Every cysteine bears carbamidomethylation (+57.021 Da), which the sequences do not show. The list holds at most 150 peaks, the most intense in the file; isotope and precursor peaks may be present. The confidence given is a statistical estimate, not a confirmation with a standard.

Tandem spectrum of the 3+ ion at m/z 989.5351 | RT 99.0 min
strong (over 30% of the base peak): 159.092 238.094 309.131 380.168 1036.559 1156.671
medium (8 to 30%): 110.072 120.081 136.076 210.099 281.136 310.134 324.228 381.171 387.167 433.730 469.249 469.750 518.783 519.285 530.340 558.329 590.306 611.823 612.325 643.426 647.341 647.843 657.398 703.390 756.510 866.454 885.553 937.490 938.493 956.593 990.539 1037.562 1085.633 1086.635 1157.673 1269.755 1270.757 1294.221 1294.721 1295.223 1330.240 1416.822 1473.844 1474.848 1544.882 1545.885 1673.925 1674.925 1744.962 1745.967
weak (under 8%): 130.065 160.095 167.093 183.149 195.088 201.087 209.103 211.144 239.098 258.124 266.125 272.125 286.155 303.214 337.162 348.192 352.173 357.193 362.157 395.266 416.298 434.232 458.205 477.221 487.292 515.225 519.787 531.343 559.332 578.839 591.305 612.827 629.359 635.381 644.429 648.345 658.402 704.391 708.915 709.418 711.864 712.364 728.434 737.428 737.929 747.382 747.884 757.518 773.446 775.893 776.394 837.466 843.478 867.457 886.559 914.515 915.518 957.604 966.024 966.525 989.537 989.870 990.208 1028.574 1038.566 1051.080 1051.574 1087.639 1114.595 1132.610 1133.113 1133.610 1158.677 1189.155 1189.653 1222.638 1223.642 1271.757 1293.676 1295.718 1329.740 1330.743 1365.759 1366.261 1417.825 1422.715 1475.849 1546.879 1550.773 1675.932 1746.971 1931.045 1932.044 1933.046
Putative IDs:
- (carb)-GHAAPILYAVWAEAGFLAEAELLNLRK 99%
Explained intensity: 96%; Residues the ladder does not order: G1-H2, R26-K27
Assigned peaks: 303.214 = y2, 416.298 = y3, 530.340 = y4, 643.426 = y5, 756.510 = y6, 885.553 = y7, 956.593 = y8, 1085.633 = y9, 1156.671 = y10, 578.839 = y10(2+), 1269.755 = y11, 635.381 = y11(2+), 1416.822 = y12, 708.915 = y12(2+), 1473.844 = y13, 737.428 = y13(2+), 1544.882 = y14, 1673.925 = y15, 837.466 = y15(2+), 1744.962 = y16, 1931.045 = y17, 966.024 = y17(2+), 1051.080 = y19(2+), 1132.610 = y20(2+), 1189.155 = y21(2+), 1294.221 = y23(2+), 1329.740 = y24(2+), 238.094 = b2, 309.131 = b3, 380.168 = b4, 477.221 = b5, 590.306 = b6, 703.390 = b7, 866.454 = b8, 433.730 = b8(2+), 937.490 = b9, 469.249 = b9(2+), 1036.559 = b10, 518.783 = b10(2+), 1222.638 = b11, 611.823 = b11(2+), 1293.676 = b12, 647.341 = b12(2+), 1422.715 = b13, 711.864 = b13(2+), 747.382 = b14(2+), 1550.773 = b15, 775.893 = b15(2+), 362.157 = b4-H2O, 210.099 = a2, 281.136 = a3, 352.173 = a4, 989.537 = p(3+), 183.149 = internal PI-CO, 201.087 = internal AE, 209.103 = internal HA, 211.144 = internal PI, 258.124 = internal WA, 272.125 = internal AEA, 286.155 = internal VW, 324.228 = internal PIL, 348.192 = internal LYA, 357.193 = internal AVW, 387.167 = internal WAE, 395.266 = internal APIL, 458.205 = internal WAEA, 487.292 = internal PILY, 558.329 = internal PILYA, 657.398 = internal PILYAV, 110.072 = imm H, 120.081 = imm F, 136.076 = imm Y, 159.092 = imm W, 160.095 = imm W M+1, 239.098 = b2 M+1, 310.134 = b3 M+1, 381.171 = b4 M+1, 434.232 = b8(2+) M+1, 469.750 = b9(2+) M+1, 519.285 = b10(2+) M+1, 519.787 = b10(2+) M+2, 531.343 = y4 M+1, 559.332 = internal PILYA M+1, 591.305 = b6 M+1, 612.325 = b11(2+) M+1, 612.827 = b11(2+) M+2, 644.429 = y5 M+1, 647.843 = b12(2+) M+1, 648.345 = b12(2+) M+2, 658.402 = internal PILYAV M+1, 704.391 = b7 M+1, 709.418 = y12(2+) M+1, 712.364 = b13(2+) M+1, 737.929 = y13(2+) M+1, 747.884 = b14(2+) M+1, 757.518 = y6 M+1, 776.394 = b15(2+) M+1, 867.457 = b8 M+1, 886.559 = y7 M+1, 938.493 = b9 M+1, 957.604 = y8 M+1, 966.525 = y17(2+) M+1, 989.870 = p(3+) M+1, 990.208 = p(3+) M+2, 990.539 = p(3+) M+3, 1037.562 = b10 M+1, 1038.566 = b10 M+2, 1051.574 = y19(2+) M+1, 1086.635 = y9 M+1, 1087.639 = y9 M+2, 1133.113 = y20(2+) M+1, 1133.610 = y20(2+) M+2, 1157.673 = y10 M+1, 1158.677 = y10 M+2, 1189.653 = y21(2+) M+1, 1223.642 = b11 M+1, 1270.757 = y11 M+1, 1271.757 = y11 M+2, 1294.721 = y23(2+) M+1, 1295.223 = y23(2+) M+2, 1295.718 = y23(2+) M+3, 1330.240 = y24(2+) M+1, 1330.743 = y24(2+) M+2, 1417.825 = y12 M+1, 1474.848 = y13 M+1, 1475.849 = y13 M+2, 1545.885 = y14 M+1, 1546.879 = y14 M+2, 1674.925 = y15 M+1, 1675.932 = y15 M+2, 1745.967 = y16 M+1, 1746.971 = y16 M+2, 1932.044 = y17 M+1, 1933.046 = y17 M+2

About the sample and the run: organism=Homo sapiens. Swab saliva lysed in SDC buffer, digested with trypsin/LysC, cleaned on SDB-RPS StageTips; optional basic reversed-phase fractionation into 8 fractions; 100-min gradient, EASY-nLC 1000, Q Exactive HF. Recorded for this sample: material: saliva; clinical group: healthy; fraction: 1. Digestion was done with trypsin. Fragmentation by HCD.